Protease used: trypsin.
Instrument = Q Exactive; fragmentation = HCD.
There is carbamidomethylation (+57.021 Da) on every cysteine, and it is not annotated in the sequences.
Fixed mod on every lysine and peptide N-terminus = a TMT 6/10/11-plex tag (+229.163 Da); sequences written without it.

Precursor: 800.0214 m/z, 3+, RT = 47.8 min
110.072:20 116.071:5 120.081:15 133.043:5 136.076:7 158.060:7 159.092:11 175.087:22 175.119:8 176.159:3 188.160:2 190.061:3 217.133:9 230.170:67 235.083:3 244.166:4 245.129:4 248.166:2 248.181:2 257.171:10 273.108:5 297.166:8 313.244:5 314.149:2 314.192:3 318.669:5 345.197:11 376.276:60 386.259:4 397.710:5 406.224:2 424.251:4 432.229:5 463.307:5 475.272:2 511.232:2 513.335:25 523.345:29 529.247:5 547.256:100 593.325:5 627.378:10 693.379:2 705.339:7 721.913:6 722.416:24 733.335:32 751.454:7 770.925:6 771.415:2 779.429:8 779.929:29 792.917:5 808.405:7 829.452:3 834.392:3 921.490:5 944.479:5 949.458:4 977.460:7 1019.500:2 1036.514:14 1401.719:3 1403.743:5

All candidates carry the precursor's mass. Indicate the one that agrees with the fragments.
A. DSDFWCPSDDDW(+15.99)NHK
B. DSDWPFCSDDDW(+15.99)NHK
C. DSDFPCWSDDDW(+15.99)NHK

B.

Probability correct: 0.90
Matched peaks: 110.072: imm. H, 120.081: imm. F, 133.043: imm. C(cam), 159.092: imm. W, 217.133: internal PF-CO, 230.170: intact tag, 245.129: internal PF, 257.171: y2++, 314.192: y3++, 345.197: b1+, 376.276: y1+, 432.229: b2+, 513.335: y2+, 529.247: b3-H2O+, 547.256: b3+, 627.378: y3+, 705.339: a4+, 733.335: b4+, 829.452: y4+, 944.479: y5+, 949.458: a6+, 977.460: b6+